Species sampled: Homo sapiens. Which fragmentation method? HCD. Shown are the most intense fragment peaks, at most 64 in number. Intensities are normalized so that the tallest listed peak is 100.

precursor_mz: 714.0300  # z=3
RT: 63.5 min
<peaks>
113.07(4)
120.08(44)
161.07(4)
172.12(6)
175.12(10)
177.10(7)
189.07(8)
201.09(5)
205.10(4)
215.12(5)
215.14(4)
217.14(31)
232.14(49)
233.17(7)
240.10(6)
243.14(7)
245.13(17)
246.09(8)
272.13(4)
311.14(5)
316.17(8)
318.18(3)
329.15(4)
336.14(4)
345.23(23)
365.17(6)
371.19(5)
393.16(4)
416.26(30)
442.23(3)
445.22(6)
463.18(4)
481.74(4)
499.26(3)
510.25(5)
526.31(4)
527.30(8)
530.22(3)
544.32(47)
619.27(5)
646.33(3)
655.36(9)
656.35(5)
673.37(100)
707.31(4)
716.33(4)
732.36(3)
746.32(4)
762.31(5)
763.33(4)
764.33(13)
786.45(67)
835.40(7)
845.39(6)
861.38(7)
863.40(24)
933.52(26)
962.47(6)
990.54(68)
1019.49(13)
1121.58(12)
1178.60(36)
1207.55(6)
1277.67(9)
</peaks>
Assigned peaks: 175.12 [y1 +R] | 232.14 [y2 +G] | 345.23 [y3 +I] | 416.26 [y4 +A] | 544.32 [y5 +Q] | 673.37 [y6 +E] | 786.45 [y7 +I] | 933.52 [y8 +F] | 990.54 [y9 +G] | 1121.58 [y10 +M] | 1178.60 [y11 +G] | 1277.67 [y12 +V] | 245.13 [b2 +ML] | 316.17 [b3 +A] | 445.22 [b4 +E] | 707.31 [b6 +FD] | 764.33 [b7 +G] | 863.40 [b8 +V] | 962.47 [b9 +V] | 1019.49 [b10 +G] | 1207.55 [b12 +MG] | 215.12 [y2-NH3] | 527.30 [y5-NH3] | 655.36 [y6-H2O] | 746.32 [b7-H2O] | 845.39 [b8-H2O] | 217.14 [a2] | 835.40 [a8] | 161.07 [GM-CO internal] | 177.10 [GF-CO internal] | 189.07 [GM internal] | 201.09 [AE internal] | 205.10 [GF internal] | 215.14 [IE-CO internal] | 243.14 [IE internal] | 246.09 [GMG internal] | 272.13 [DGV internal] | 311.14 [EQA-H2O internal] | 318.18 [GFI internal] | 329.15 [EQA internal] | 336.14 [MGF internal] | 371.19 [IEQ internal] | 393.16 [GMGF internal] | 442.23 [IEQA internal] | 463.18 [AEFD internal] | 120.08 [Imm-F]
Top candidate: MLAEFDGVVGMGFIEQAIGR
ID confidence: 0.99
Competing matches: none
Modifications: none
Calculated monoisotopic mass: 2139.0493 Da
Cleavages seen: 17 of 19
Protein match: Renin (REN, P00797)
Protein positions: 186-205
Species: Homo sapiens